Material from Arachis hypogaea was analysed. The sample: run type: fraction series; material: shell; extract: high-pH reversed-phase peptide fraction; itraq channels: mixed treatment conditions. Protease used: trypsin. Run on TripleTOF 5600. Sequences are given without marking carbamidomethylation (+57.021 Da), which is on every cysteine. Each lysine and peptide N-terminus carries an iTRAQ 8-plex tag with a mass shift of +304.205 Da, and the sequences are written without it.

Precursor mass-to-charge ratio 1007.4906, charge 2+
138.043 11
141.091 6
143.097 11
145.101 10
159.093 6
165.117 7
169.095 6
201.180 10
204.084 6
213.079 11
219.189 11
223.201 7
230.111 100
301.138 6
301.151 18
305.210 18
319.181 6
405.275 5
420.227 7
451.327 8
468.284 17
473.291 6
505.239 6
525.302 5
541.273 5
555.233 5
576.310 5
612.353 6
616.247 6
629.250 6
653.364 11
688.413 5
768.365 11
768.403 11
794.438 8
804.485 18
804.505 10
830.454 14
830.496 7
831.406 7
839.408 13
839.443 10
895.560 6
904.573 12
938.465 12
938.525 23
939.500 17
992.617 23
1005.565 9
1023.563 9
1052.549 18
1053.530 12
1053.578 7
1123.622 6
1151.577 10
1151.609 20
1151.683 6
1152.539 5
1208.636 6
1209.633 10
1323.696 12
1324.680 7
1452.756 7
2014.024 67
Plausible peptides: {"YGQDAVNVGDEGGFAPN": "99%"}
Modifications: only the fixed ones | Molecular formula: C80[13C]7H128N23[15N]O31 | Explained intensity: 29% | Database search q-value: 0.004 | Observed mass: 2012.967 Da
Assignments: y2 = 230.111, y3 = 301.151, b1 = 468.284, y5 = 505.239, b2 = 525.302, b3 = 653.364, b4 = 768.403, b5 = 839.408, b7 = 1052.549, b8 = 1151.609, b9 = 1208.636